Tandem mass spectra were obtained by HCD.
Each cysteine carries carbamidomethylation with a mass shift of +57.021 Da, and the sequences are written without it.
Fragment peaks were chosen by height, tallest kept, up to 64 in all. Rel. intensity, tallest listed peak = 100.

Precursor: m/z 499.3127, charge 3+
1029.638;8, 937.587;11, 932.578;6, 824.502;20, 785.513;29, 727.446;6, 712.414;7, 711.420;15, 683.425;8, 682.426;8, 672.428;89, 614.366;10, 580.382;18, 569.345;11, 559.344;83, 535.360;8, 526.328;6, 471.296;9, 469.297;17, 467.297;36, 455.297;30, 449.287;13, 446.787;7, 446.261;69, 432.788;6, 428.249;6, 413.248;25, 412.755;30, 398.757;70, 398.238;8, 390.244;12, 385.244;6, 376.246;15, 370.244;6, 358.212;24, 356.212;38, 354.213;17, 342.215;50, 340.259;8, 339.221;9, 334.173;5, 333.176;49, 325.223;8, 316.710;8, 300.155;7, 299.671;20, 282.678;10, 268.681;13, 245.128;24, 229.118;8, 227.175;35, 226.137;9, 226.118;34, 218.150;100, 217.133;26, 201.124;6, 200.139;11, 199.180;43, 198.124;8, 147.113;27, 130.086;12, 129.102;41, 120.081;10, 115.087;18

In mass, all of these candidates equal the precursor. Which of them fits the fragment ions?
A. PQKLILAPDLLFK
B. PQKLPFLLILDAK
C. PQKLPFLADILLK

(B)

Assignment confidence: 0.99
Peak identities:
| m/z | ion |
|---|---|
| 218.150 | y2 |
| 672.428 | y6 |
| 559.344 | y5 |
| 446.261 | y4 |
| 333.176 | y3 |
| 199.180 | int(LL-CO) |
| 129.102 | y1-H2O |
| 356.212 | b6^2 |
| 467.297 | b4 |
| 227.175 | int(LL) |
| 226.118 | b2 |
| 412.755 | b7^2 |
| 785.513 | y7 |
| 147.113 | y1 |
| 217.133 | int(PF-CO) |
| 245.128 | int(PF) |
| 358.212 | int(LPF) |
| 824.502 | b7 |
| 354.213 | b3 |
| 469.297 | b8^2 |
| 711.420 | b6 |
| 449.287 | b4-H2O |
| 130.086 | y1-NH3 |
| 200.139 | y2-H2O |
| 937.587 | b8 |
| 120.081 | Imm-F |
| 282.678 | b5^2 |
| 471.296 | int(LPFL) |
| 229.118 | int(LD) |
| 198.124 | a2 |
| 340.259 | int(LLI) |
| 1029.638 | y9 |
| 683.425 | a6 |
| 300.155 | int(LDA) |
| 428.249 | y4-H2O |
| 201.124 | y2-NH3 |
| 932.578 | y8 |
| 370.244 | int(QKL) |